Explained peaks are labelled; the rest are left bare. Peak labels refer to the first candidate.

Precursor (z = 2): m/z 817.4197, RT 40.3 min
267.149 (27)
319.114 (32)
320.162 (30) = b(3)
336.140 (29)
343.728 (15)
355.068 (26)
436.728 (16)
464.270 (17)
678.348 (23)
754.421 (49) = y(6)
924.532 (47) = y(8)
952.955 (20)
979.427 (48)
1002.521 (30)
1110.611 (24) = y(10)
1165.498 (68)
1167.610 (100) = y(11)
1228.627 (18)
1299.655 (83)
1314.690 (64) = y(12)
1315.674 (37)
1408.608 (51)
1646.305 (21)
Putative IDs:
#1 TAFFGGEGLFFATLR, 90%
Theoretical neutral mass: 1632.8300 Da
Mass error: -3.2 ppm
Explained intensity: 36%
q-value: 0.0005
From protein: TIGR00266 family protein (MXAN_0412, Q1DF90)
Neutral mass: 1632.825 Da
Residues whose order the peaks leave open: T1-F3, G6-E7, G8-L9, F10-R15

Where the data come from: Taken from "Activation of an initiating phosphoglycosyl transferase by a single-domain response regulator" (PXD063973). Organism: Myxococcus xanthus DK 1622. Conditions of this sample: strain: DK1622 background; material: cells. Digestion of the proteins employed trypsin. The measurements used Orbitrap Exploris 480 as the mass spectrometer and HCD for fragmentation.